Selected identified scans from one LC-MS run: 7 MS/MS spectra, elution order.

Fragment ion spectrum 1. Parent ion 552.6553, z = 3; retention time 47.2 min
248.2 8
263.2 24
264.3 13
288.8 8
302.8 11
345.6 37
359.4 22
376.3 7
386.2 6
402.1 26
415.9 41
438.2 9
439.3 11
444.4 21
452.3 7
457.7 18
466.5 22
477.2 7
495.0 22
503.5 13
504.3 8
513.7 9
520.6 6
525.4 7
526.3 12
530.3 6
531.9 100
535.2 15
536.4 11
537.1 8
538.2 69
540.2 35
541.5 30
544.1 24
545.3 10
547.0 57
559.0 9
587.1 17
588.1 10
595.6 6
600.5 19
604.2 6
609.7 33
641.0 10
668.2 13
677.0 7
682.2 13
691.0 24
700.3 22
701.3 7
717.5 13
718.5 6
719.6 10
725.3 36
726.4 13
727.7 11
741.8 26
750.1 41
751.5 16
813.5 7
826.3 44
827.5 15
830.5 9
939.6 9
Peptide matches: {"[+229.1629]-RAFIITGQTYTR": "very strong"}
Precursor error: +5.0 ppm; Share of listed intensity explained: 43%; Protein: Adenylosuccinate lyase (ADSL, P30566)
Marked peaks:
540.2,y4
668.2,y5
725.3,y6
826.3,y7
939.6,y8
386.2,b1
604.2,b3
302.8,b3++
717.5,b4
359.4,b4++
830.5,b5
415.9,b5++
466.5,b6++
495.0,b7++
559.0,b8++
609.7,b9++
691.0,b10++
700.3,b4-NH3
813.5,b5-NH3
439.3,y3 or b2-H2O
600.5,y10++ or b9-H2O++
547.0,p-H2O+++
701.3,b4-NH3 iso1
718.5,b4 iso1
726.4,y6 iso1
827.5,y7 iso1

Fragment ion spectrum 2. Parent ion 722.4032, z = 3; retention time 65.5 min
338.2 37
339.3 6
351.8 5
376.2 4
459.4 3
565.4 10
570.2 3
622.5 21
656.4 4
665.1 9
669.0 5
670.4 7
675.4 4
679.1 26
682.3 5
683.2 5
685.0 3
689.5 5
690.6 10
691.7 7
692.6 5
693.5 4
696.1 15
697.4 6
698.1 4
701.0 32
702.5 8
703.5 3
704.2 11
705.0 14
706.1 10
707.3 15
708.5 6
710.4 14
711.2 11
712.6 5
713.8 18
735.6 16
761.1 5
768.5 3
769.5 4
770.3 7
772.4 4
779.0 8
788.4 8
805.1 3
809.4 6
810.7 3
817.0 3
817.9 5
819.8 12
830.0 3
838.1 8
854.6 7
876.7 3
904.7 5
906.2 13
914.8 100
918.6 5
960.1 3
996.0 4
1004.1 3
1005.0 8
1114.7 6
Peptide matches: {"[+229.1629]-K[+229.1629]DEK[+42.0106]QNLLSVGDYR": "very strong"}
Precursor error: -0.7 ppm; Share of listed intensity explained: 40%; Protein: SWI/SNF-related matrix-associated actin-dependent regulator of chromatin subfamily A member 5 (SMARCA5, O60264)
Marked peaks:
338.2,y2
809.4,y7
702.5,b2
565.4,b5++
622.5,b6++
679.1,b7++
735.6,b8++
779.0,b9++
914.8,b12++
819.8,b10-H2O++
703.5,b2 iso1

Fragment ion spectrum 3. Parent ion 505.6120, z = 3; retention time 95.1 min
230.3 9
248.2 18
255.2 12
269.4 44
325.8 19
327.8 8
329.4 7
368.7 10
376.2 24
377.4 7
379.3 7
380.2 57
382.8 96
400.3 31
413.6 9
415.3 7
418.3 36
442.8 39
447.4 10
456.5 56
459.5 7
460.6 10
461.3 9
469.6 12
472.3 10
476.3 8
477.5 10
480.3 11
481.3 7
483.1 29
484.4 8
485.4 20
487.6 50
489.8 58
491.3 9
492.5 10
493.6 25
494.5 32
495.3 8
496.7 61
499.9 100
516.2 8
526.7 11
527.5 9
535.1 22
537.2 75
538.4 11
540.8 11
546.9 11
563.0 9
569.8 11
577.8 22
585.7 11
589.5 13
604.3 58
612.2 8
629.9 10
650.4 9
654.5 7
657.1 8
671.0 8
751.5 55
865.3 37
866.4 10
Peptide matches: {"[+229.1629]-VAHLNFWGWR": "very strong"}
Precursor error: -0.2 ppm; Share of listed intensity explained: 54%; Protein: Transmembrane protein 186 (TMEM186, Q96B77)
Marked peaks:
418.3,y3
604.3,y4
751.5,y5
376.2,y5++
865.3,y6
489.8,y7++
329.4,b1
400.3,b2
537.2,b3
269.4,b3++
650.4,b4
325.8,b4++
382.8,b5++
456.5,b6++
577.8,b8++
671.0,b9++
447.4,b6-H2O++
499.9,p-H2O+++
538.4,b3 iso1
866.4,y6 iso1

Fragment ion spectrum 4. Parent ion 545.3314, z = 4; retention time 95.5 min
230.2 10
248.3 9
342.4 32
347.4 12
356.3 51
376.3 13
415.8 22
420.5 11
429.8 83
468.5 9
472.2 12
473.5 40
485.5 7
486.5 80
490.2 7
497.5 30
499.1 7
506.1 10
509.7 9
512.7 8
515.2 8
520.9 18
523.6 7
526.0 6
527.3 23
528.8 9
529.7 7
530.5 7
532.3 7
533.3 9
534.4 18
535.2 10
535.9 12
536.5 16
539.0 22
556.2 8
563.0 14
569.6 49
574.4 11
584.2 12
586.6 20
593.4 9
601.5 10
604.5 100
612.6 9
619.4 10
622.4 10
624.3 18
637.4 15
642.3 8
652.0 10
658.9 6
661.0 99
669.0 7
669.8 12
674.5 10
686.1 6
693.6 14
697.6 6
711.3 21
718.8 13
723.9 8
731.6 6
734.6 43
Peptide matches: {"[+229.1629]-AWSHFLLTYK[+229.1629]PK[+229.1629]": "very strong"}
Precursor error: -0.2 ppm; Share of listed intensity explained: 53%; Protein: Midasin (MDN1, Q9NU22)
Marked peaks:
376.3,y1
473.5,y2
497.5,y4++
604.5,y6++
661.0,y7++
734.6,y8++
490.2,y8+++
574.4,b3
711.3,b4
356.3,b4++
429.8,b5++
486.5,b6++
593.4,b8++
569.6,b10+++

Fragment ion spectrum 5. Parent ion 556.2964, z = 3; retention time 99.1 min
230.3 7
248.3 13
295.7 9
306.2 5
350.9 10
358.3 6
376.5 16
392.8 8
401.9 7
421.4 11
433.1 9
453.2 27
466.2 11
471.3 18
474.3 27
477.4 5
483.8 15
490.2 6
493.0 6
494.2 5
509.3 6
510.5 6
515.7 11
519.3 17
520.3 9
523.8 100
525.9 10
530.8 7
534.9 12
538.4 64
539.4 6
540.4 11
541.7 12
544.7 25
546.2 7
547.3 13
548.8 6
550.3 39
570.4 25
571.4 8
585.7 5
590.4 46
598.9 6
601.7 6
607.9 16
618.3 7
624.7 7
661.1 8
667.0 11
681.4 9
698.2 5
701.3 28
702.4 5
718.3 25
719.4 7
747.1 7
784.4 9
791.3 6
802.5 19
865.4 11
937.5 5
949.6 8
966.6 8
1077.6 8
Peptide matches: {"[+229.1629]-QLVMTFQHFMR": "very strong"}
Precursor error: -0.8 ppm; Share of listed intensity explained: 46%; Protein: Histone-lysine N-methyltransferase SMYD3 (SMYD3, Q9H7B4)
Marked peaks:
306.2,y2
453.2,y3
590.4,y4
295.7,y4++
718.3,y5
865.4,y6
433.1,y6++
966.6,y7
483.8,y7++
358.3,b1
471.3,b2
570.4,b3
701.3,b4
802.5,b5
401.9,b5++
949.6,b6
1077.6,b7
607.9,b8++
681.4,b9++
747.1,b10++
540.4,y8-H2O++
784.4,b5-H2O
392.8,b5-H2O++
466.2,b6-H2O++
550.3,p-H2O+++
571.4,b3 iso1
702.4,b4 iso1
719.4,y5 iso1

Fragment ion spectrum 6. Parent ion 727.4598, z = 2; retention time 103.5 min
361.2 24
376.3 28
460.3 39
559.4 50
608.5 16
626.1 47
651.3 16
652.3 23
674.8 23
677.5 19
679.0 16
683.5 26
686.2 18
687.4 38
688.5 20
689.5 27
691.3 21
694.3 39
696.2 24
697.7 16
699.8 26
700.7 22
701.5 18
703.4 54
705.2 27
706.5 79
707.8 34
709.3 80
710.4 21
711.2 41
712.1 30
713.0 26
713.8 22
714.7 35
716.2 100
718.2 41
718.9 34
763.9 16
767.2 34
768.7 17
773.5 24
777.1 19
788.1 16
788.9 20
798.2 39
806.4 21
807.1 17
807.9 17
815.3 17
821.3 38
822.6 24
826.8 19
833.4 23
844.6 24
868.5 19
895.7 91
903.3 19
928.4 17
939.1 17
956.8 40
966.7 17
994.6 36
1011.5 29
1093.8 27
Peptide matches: {"[+229.1629]-MVVPAALK[+42.0106]VVR": "strong"}
Precursor error: -0.2 ppm; Share of listed intensity explained: 16%
Marked peaks:
895.7,y8
994.6,y9
1093.8,y10
361.2,b1
460.3,b2
559.4,b3
718.2,p-H2O++

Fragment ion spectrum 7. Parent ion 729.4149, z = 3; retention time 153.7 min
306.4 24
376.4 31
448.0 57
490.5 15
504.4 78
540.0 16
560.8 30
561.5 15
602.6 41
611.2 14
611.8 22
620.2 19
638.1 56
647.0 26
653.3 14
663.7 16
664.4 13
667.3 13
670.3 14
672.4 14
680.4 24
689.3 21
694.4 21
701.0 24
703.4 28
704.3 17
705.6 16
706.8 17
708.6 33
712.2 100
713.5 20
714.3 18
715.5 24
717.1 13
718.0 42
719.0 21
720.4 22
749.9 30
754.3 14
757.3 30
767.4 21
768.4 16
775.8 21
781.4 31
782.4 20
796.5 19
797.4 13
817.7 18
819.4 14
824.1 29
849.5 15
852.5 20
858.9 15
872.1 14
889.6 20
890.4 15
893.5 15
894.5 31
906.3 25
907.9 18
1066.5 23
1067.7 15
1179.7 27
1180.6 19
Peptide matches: {"[+229.1629]-QQALSHILTALQIMYAR": "very strong"}
Precursor error: -0.7 ppm; Share of listed intensity explained: 42%; Protein: E3 ubiquitin-protein ligase HERC2 (HERC2, O95714)
Marked peaks:
653.3,y5
781.4,y6
1066.5,y9
1179.7,y10
715.5,y12++
757.3,b5
504.4,b7++
560.8,b8++
611.8,b9++
703.4,b11++
767.4,b12++
824.1,b13++
889.6,b14++
602.6,b9-H2O++
694.4,b11-H2O++
448.0,b6++ or y7++
638.1,b10-H2O++ or y11-H2O++
647.0,y11++ or b10++
894.5,y7 or b6
782.4,y6 iso1
1180.6,y10 iso1

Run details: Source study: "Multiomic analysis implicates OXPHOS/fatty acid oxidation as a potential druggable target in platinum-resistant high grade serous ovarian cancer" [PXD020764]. The sample comes from Homo sapiens. Conditions of this sample: material: cells; health: high grade serous ovarian cancer; extract: acetyl-lysine peptide enrichment (acetylome); multiplexed conditions: cell line pairs (platinum-sensitive and resistant), carboplatin 8 h, 24 h or vehicle, plus bridge channel. Digestion: trypsin. Instrument: Orbitrap Fusion, CID. Fragment masses are of low resolution, good to about 0.5 m/z.